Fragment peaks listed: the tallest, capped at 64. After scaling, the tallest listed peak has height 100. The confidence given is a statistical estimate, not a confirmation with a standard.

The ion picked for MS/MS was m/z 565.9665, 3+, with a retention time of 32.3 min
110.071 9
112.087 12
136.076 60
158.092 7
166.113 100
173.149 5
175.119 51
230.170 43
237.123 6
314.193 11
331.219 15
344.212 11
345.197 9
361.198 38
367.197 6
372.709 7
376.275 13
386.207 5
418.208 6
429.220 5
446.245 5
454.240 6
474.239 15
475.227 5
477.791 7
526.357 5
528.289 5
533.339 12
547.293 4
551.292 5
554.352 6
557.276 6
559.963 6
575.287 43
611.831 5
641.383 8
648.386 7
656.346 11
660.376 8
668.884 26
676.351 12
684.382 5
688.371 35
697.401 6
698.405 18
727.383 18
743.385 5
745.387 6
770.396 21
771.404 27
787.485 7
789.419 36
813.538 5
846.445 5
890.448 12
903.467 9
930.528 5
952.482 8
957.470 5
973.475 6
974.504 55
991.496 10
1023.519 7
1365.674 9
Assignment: (tmt)-DETLTYAQVDRR
Estimated probability: 0.99
Mods: a TMT 6/10/11-plex tag on the N-terminus
Elemental formula: C69[13C]4H119N20[15N]O25
Monoisotopic mass: 1694.8791 Da
Matched intensity: 64%
Bond coverage: 10 of 11
Protein's organism: Mus musculus
Measured neutral mass: 1694.878 Da
Explained peaks:
- 175.119: y1 +R
- 331.219: y2 +R
- 166.113: y2 2+
- 446.245: y3 +D
- 372.709: y6 2+ +AQV
- 454.240: y7 2+ +Y
- 611.831: y10 2+ +TLT
- 676.351: y11 2+ +E
- 345.197: b1 +(tmt)-D
- 474.239: b2 +E
- 575.287: b3 +T
- 688.371: b4 +L
- 789.419: b5 +T
- 952.482: b6 +Y
- 1023.519: b7 +A
- 1365.674: b10 +QVD
- 158.092: y1-NH3
- 314.193: y2-NH3
- 429.220: y3-NH3
- 528.289: y4-NH3
- 656.346: y5-NH3
- 727.383: y6-NH3
- 890.448: y7-NH3
- 991.496: y8-NH3
- 557.276: b3-H2O
- 771.404: b5-H2O
- 547.293: a3
- 660.376: a4
- 559.963: prec-H2O 3+
- 112.087: immonium R-NH3
- 136.076: immonium Y
- 230.170: cleaved tag
Probably mixed in: (tmt)-GGPLSGPYR (2+), giving b2 344.212, b4 554.352, b5 641.383, b6 698.405, y8 846.445

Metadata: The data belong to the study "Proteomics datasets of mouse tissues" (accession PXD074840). The material is from Mus musculus. Recorded for this sample: strain: C57BL/6N; sex: male and female mixed in TMT set. Proteins were proteolysed with trypsin. The measurements used Orbitrap Exploris 240 as the mass spectrometer and HCD for fragmentation.